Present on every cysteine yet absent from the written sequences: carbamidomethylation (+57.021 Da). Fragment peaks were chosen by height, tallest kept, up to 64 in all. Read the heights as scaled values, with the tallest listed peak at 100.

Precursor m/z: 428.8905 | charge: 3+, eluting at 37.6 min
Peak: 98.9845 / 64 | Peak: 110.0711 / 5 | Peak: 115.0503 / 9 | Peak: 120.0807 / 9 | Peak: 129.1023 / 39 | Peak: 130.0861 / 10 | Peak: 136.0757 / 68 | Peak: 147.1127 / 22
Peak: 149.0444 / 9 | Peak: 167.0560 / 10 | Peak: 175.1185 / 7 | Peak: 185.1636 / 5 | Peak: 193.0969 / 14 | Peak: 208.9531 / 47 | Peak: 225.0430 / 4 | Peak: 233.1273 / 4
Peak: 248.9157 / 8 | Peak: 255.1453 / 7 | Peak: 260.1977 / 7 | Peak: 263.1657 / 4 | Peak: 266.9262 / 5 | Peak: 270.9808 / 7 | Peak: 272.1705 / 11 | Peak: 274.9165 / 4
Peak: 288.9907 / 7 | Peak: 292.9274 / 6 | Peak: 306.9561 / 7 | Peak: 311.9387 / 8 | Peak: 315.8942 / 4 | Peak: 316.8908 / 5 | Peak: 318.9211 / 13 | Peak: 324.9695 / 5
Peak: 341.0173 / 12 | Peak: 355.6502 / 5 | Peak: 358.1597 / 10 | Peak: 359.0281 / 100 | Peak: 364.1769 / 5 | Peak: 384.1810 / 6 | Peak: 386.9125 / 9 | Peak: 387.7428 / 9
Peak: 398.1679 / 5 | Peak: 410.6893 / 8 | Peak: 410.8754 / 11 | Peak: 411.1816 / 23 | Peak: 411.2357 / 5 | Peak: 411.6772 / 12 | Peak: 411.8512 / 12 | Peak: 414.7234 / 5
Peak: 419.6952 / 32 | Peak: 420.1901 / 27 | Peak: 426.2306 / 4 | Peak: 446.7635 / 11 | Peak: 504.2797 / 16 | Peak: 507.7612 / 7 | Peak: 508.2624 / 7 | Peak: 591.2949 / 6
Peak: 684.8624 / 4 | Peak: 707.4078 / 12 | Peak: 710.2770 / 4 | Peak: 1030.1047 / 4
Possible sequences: {"GGYDGKGQYVIK": "very high"}
Mods: none | Formula: C58H89N15O18 | Monoisotopic mass: 1283.6510 Da | Explained intensity: 24% | Protein match: N5-carboxyaminoimidazole ribonucleotide synthase (purK, A0ABM5LTJ5) | Protein positions: 152-163 | Species: Bacillus atrophaeus | Precursor neutral mass: 1283.650 Da | Order not fixed by the main ion series: G5-K6, G7-V10
Ion assignments: immonium Y = 136.0757; y1-H2O = 129.1023; y1 = 147.1127; y9^2+ = 504.2797; y6 = 707.4078; y8^2+ = 446.7635; y1-NH3 = 130.0861; b2 = 115.0503; y2 = 260.1977

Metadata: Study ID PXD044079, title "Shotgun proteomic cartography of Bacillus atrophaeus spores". The sample was prepared from Bacillus atrophaeus ATCC 9372. Recorded for this sample: strain: ATCC 9372; material: spores; extract: SDS-PAGE single band, trypsin digest. Digestion protease: trypsin. Instrument for these spectra: Q Exactive HF.